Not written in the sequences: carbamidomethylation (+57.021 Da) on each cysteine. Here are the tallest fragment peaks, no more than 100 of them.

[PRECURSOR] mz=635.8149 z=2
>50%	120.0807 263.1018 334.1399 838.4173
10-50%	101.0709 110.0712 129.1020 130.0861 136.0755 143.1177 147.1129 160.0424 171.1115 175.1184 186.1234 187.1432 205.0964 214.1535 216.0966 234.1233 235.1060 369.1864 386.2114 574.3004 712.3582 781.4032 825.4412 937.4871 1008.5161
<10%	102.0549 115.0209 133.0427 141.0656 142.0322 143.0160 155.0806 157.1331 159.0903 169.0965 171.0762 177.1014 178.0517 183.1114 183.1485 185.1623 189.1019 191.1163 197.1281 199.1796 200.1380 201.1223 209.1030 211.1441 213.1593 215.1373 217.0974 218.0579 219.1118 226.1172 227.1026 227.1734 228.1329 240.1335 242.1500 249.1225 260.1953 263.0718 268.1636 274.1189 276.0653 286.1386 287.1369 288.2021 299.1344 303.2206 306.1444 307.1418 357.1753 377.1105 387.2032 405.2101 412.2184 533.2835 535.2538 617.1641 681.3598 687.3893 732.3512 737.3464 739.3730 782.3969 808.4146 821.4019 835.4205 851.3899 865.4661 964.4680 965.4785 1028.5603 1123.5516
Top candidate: FDAVGFTFPNR - almost certain, 99%
Modified residues: none | Chemical formula: C60H83N15O16 | Calculated mass: 1269.6142 Da | Intensity explained: 40% | Backbone bonds with an ion: 8 of 10 | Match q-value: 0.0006 | Observed mass: 1269.615 Da | Specificity: one end was not made by the enzyme
Annotated peaks: 120.0807 (imm(F)), 175.1184 (y1), 228.1329 (internal AVG), 235.1060 (a2), 263.1018 (b2), 286.1386 (internal DAV), 306.1444 (a3), 334.1399 (b3), 369.1864 (y3-NH3), 386.2114 (y3), 405.2101 (internal VGFT), 533.2835 (y4), 781.4032 (y6), 821.4019 (y7-NH3), 838.4173 (y7), 937.4871 (y8), 964.4680 (b9-H2O), 965.4785 (b9-H2O isotope), 1008.5161 (y9), 1123.5516 (y10)

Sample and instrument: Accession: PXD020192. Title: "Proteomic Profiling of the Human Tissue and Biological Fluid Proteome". Biological source: Homo sapiens. The sample: material: medulla oblongata; clinical group: normal. Digestion: trypsin. The spectra come from Q Exactive HF, and fragmentation was by HCD.